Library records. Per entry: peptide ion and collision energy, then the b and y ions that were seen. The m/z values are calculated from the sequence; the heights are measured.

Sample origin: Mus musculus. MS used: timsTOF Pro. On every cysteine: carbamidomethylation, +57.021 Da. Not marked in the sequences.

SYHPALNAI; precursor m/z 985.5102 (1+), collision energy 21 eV
mz:388.162, relInt:100, assignment:b3
mz:598.356, relInt:70, assignment:y6
mz:669.336, relInt:30, assignment:b6
mz:783.378, relInt:55, assignment:b7
mz:854.416, relInt:37, assignment:b8
mz:898.478, relInt:35, assignment:y8

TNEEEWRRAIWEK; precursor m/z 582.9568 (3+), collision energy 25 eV
mz:401.732, relInt:8, assignment:y6++
mz:479.783, relInt:66, assignment:y7++
mz:572.822, relInt:49, assignment:y8++
mz:603.226, relInt:51, assignment:b5
mz:637.344, relInt:66, assignment:y9++
mz:643.318, relInt:100, assignment:b10++
mz:646.356, relInt:72, assignment:y5
mz:736.357, relInt:52, assignment:b11++
mz:766.386, relInt:63, assignment:y11++
mz:800.879, relInt:56, assignment:b12++
mz:823.408, relInt:73, assignment:y12++
mz:945.406, relInt:36, assignment:b7

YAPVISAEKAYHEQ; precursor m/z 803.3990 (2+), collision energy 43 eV
mz:413.178, relInt:60, assignment:y3
mz:431.229, relInt:27, assignment:b4
mz:544.313, relInt:33, assignment:b5
mz:576.241, relInt:100, assignment:y4
mz:647.278, relInt:62, assignment:y5
mz:775.373, relInt:60, assignment:y6
mz:904.416, relInt:41, assignment:y7
mz:975.453, relInt:40, assignment:y8
mz:1062.485, relInt:49, assignment:y9

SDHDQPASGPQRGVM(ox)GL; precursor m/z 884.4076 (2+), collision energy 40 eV
mz:340.125, relInt:33, assignment:b3
mz:455.152, relInt:47, assignment:b4
mz:492.249, relInt:49, assignment:y5
mz:583.211, relInt:100, assignment:b5
mz:648.350, relInt:26, assignment:y6
mz:680.263, relInt:27, assignment:b6
mz:751.301, relInt:36, assignment:b7
mz:838.333, relInt:30, assignment:b8
mz:873.461, relInt:21, assignment:y8
mz:895.354, relInt:43, assignment:b9
mz:930.483, relInt:27, assignment:y9
mz:1017.515, relInt:11, assignment:y10
mz:1088.552, relInt:32, assignment:y11

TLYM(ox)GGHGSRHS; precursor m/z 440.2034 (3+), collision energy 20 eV
mz:397.686, relInt:31, assignment:y8++
mz:471.204, relInt:29, assignment:y9++
mz:543.263, relInt:9, assignment:y5
mz:552.736, relInt:100, assignment:y10++
mz:609.278, relInt:47, assignment:y11++
mz:680.322, relInt:17, assignment:y6
mz:737.344, relInt:16, assignment:y7
mz:794.365, relInt:16, assignment:y8
mz:941.401, relInt:4, assignment:y9

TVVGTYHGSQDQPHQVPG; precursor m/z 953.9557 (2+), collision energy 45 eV
mz:634.331, relInt:92, assignment:y6
mz:758.383, relInt:79, assignment:b7
mz:762.389, relInt:82, assignment:y7
mz:815.405, relInt:82, assignment:b8
mz:877.416, relInt:100, assignment:y8
mz:902.437, relInt:79, assignment:b9
mz:1030.495, relInt:97, assignment:b10

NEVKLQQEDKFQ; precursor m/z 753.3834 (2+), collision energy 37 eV
mz:343.161, relInt:100, assignment:b3
mz:422.240, relInt:55, assignment:y3
mz:471.256, relInt:32, assignment:b4
mz:537.267, relInt:18, assignment:y4
mz:584.340, relInt:45, assignment:b5
mz:666.309, relInt:35, assignment:y5
mz:712.399, relInt:36, assignment:b6
mz:794.368, relInt:25, assignment:y6
mz:840.457, relInt:49, assignment:b7
mz:922.427, relInt:31, assignment:y7
mz:969.500, relInt:52, assignment:b8
mz:1035.510, relInt:34, assignment:y8

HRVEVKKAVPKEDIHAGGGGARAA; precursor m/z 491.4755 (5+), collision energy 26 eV
mz:317.193, relInt:15, assignment:y3
mz:344.180, relInt:19, assignment:y9++
mz:375.224, relInt:20, assignment:b6++
mz:388.230, relInt:13, assignment:y4
mz:412.710, relInt:12, assignment:y10++
mz:439.272, relInt:20, assignment:b7++
mz:445.252, relInt:36, assignment:y5
mz:469.252, relInt:31, assignment:y11++
mz:474.791, relInt:38, assignment:b8++
mz:502.273, relInt:10, assignment:y6
mz:522.278, relInt:51, assignment:b4
mz:524.325, relInt:46, assignment:b9++
mz:526.765, relInt:39, assignment:y12++
mz:559.295, relInt:49, assignment:y7
mz:572.851, relInt:20, assignment:b10++
mz:591.286, relInt:43, assignment:y13++
mz:616.316, relInt:100, assignment:y8
mz:621.347, relInt:18, assignment:b5
mz:636.899, relInt:14, assignment:b11++
mz:655.334, relInt:20, assignment:y14++
mz:687.353, relInt:85, assignment:y9
mz:701.420, relInt:17, assignment:b12++
mz:703.860, relInt:62, assignment:y15++
mz:749.442, relInt:22, assignment:b6
mz:753.395, relInt:23, assignment:y16++
mz:758.933, relInt:20, assignment:b13++
mz:815.475, relInt:7, assignment:b14++
mz:824.412, relInt:30, assignment:y10
mz:877.537, relInt:17, assignment:b7
mz:937.496, relInt:19, assignment:y11
mz:948.574, relInt:18, assignment:b8
mz:1047.642, relInt:13, assignment:b9
mz:1052.523, relInt:26, assignment:y12

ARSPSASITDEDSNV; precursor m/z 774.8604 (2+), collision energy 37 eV
mz:315.178, relInt:43, assignment:b3
mz:319.161, relInt:44, assignment:y3
mz:434.188, relInt:100, assignment:y4
mz:499.262, relInt:52, assignment:b5
mz:563.231, relInt:43, assignment:y5
mz:570.299, relInt:86, assignment:b6
mz:657.331, relInt:67, assignment:b7
mz:678.258, relInt:41, assignment:y6
mz:770.416, relInt:40, assignment:b8
mz:779.305, relInt:51, assignment:y7
mz:871.463, relInt:65, assignment:b9
mz:892.389, relInt:49, assignment:y8
mz:979.421, relInt:26, assignment:y9
mz:986.490, relInt:72, assignment:b10